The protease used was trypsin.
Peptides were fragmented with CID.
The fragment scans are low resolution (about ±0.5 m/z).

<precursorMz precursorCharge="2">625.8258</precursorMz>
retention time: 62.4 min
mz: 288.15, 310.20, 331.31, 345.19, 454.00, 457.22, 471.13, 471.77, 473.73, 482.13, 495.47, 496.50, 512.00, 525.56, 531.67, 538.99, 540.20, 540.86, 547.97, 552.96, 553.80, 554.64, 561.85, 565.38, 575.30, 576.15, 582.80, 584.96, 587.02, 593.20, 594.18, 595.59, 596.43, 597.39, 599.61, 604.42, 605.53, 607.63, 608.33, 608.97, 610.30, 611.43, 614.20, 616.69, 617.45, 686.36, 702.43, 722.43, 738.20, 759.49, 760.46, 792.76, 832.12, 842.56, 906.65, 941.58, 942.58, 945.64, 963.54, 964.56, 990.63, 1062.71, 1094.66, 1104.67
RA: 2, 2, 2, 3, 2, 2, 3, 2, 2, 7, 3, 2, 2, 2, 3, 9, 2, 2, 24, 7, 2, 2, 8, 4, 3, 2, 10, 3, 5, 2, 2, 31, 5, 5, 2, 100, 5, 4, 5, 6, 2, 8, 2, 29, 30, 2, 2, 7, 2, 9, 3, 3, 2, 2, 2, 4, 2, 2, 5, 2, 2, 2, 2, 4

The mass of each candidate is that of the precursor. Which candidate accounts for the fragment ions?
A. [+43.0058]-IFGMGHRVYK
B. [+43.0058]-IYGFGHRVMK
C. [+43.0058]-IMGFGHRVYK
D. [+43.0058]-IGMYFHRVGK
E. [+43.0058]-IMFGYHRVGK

(C)
Matched b and y ion counts: 12 for A, 4 for B, 18 for C, 9 for D and 10 for E.

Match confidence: fairly confident
Assignments: 310.20 (y2), 565.38 (y4), 702.43 (y5), 759.49 (y6), 906.65 (y7), 963.54 (y8), 1094.66 (y9), 547.97 (y9²⁺), 345.19 (b3), 686.36 (b6), 842.56 (b7), 941.58 (b8), 1104.67 (b9), 616.69 (precursor-H2O²⁺), 760.46 (y6 isotope), 942.58 (b8 isotope), 964.56 (y8 isotope)